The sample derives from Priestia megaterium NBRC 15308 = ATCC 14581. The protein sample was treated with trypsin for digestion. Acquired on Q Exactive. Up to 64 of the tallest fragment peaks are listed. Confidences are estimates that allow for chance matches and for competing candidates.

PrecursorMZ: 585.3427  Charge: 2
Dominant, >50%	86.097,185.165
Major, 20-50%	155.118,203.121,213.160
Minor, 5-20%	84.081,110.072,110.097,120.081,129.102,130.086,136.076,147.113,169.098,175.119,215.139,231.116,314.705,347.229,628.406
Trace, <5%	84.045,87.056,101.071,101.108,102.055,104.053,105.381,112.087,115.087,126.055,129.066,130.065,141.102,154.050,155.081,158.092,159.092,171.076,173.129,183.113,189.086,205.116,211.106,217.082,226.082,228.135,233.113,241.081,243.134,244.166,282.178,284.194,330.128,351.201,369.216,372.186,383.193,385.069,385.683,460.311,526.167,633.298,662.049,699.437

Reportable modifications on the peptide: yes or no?
Modifications to report: none.

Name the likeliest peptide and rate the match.
VIEEAPALSLK
How sure: confident

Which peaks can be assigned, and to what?
147.113 y1
347.229 y3
460.311 y4
628.406 y6
314.705 y6^2
699.437 y7
213.160 b2
129.102 y1-18
130.086 y1-17
185.165 a2
141.102 internal AP-28
169.098 internal AP
215.139 internal IE-28
243.134 internal IE
330.128 internal EEA
369.216 internal PALS
84.045 immonium E-18
84.081 immonium K-17
86.097 immonium L/I
101.108 immonium K
102.055 immonium E

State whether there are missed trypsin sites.
None were missed.

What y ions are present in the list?
y1, y3, y4, y6 and y7.